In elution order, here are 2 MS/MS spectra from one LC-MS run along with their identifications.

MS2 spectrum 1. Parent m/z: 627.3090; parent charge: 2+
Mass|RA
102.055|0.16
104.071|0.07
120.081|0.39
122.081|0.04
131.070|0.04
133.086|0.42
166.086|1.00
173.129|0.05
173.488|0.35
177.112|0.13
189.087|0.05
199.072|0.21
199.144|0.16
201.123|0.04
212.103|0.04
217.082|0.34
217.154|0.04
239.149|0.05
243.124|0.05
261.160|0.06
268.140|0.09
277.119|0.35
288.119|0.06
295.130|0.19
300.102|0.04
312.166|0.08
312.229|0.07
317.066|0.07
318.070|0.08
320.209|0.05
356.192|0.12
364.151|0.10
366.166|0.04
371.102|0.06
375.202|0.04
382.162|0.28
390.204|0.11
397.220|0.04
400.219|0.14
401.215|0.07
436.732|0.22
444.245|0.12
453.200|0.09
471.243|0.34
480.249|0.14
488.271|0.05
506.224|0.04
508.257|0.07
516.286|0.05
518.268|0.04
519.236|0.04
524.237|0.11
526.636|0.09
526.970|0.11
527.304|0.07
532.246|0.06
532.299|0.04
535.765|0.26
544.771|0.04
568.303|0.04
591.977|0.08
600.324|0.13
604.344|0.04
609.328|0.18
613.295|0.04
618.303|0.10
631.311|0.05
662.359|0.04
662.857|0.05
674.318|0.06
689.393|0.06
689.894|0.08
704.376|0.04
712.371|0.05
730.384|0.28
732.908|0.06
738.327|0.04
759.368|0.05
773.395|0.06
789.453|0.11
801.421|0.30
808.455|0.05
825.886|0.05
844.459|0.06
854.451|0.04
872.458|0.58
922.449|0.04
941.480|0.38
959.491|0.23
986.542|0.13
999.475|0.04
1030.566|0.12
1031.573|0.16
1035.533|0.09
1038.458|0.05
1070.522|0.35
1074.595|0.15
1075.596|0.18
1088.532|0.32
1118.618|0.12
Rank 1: VVIGM[Oxidation]DVAASEF
Confidence: 99%
Bonds covered: 9 of 11; Stretches of unproven order: G4-M5
Peak labels:
102.055 imm(E)
120.081 imm(F)
166.086 y1
189.087 int. SE-28
199.072 int. SE-18
199.144 b2
217.082 int. SE
277.119 y2-18
288.119 int. ASE
295.130 y2
312.229 b3
364.151 y3-18
382.162 y3
453.200 y4
506.224 y5-18
516.286 b5
524.237 y5
618.303 precursor-18^2+
631.311 b6
712.371 b7-18
730.384 b7
738.327 y7
801.421 b8
808.455 b9-64
844.459 a9
854.451 b9-18
872.458 b9
941.480 b10-18
959.491 b10
1070.522 b11-18
1088.532 b11

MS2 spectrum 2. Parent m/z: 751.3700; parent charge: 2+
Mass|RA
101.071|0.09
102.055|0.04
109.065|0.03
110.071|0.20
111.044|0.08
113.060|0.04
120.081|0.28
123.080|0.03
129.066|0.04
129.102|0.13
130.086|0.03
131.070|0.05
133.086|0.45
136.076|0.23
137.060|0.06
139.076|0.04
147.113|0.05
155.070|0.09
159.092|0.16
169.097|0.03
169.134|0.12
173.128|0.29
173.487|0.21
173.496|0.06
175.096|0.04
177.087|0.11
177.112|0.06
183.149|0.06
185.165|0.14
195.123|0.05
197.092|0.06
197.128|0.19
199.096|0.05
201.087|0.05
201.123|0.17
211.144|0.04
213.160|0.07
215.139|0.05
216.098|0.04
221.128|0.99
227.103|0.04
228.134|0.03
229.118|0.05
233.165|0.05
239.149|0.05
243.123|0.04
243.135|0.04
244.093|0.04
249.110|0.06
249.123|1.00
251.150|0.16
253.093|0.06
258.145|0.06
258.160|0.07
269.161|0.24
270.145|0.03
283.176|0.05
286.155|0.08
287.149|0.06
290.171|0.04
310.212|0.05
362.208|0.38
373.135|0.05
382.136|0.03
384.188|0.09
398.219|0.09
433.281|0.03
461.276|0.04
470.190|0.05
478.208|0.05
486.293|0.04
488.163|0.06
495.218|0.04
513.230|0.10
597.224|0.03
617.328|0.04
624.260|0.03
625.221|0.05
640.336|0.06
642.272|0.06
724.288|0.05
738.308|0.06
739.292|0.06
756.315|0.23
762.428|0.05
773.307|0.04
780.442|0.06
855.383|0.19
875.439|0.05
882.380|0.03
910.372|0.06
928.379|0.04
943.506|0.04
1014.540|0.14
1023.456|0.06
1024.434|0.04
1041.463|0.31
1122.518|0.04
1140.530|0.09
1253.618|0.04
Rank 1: TFLVWVNEEDHL
Confidence: 99%
Bonds covered: 9 of 11; Protein match: Creatine kinase B-type (CKB, P12277); Stretches of unproven order: T1-F2, H11-L12
Peak labels:
102.055 imm(E)
110.071 imm(H)
120.081 imm(F)
159.092 imm(W)
185.165 int. LV-28
213.160 int. LV
216.098 int. NE-28
221.128 a2
244.093 int. NE
249.123 b2
251.150 y2-18
253.093 int. DH
258.160 int. VW-28
269.161 y2
286.155 int. VW
362.208 b3
373.135 int. NEE
382.136 int. EDH
384.188 y3
433.281 a4
461.276 b4
488.163 int. NEED
495.218 y4-18
513.230 y4
624.260 y5-18
642.272 y5
738.308 y6-18
739.292 y6-17
756.315 y6
855.383 y7
1023.456 y8-18
1024.434 y8-17
1041.463 y8
1122.518 y9-18
1140.530 y9
1253.618 y10

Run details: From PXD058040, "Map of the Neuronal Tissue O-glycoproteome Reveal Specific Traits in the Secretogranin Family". Taxonomy: Homo sapiens. enzyme=trypsin. Spectra from Orbitrap Fusion, fragmentation method HCD.